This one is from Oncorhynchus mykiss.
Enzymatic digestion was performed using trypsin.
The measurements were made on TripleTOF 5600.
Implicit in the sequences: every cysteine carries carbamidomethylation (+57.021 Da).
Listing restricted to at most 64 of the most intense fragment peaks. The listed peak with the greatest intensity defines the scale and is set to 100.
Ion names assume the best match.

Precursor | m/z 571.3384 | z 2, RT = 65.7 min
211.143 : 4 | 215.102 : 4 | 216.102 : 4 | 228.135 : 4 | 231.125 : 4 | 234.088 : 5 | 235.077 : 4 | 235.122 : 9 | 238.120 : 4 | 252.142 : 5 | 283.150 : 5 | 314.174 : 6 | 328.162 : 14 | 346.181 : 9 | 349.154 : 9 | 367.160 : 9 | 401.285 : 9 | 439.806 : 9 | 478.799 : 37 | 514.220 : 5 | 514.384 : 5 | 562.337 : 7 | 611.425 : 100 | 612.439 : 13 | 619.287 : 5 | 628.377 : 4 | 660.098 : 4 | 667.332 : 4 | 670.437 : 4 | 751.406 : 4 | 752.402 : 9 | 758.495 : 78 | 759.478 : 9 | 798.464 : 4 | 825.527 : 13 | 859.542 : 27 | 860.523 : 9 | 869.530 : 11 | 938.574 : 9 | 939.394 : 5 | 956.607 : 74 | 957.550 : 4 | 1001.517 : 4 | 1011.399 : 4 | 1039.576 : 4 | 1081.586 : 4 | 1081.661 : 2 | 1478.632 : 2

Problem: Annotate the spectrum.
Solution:
- 401.285: y(3) +LIR
- 611.425: y(5) +PI
- 758.495: y(6) +F
- 859.542: y(7) +T
- 956.607: y(8) +P
- 478.799: y(8)++
- 938.574: y(8)-H2O
- 367.160: b(4)-NH3
- 514.220: b(5)-NH3
- 562.337: parent-H2O++
- 211.143: internal-PI

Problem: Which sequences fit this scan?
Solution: ANPTFPILIR
Estimated probability: 99%
Not ruled out: none

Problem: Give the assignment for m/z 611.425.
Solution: For m/z 611.425, the assignment is y(5): the last 5 residues (PILIR), charge 1+.

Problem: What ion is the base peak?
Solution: m/z 611.425 corresponds to y(5), i.e. the last 5 residues (PILIR), charge 1+.

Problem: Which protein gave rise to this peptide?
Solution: NADH dehydrogenase [ubiquinone] 1 alpha subcomplex subunit 2 (LOC110534174, A0A060XNL3), residues 48 to 57; number of other genes with the same peptide: 2.

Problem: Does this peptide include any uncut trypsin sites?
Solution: None present.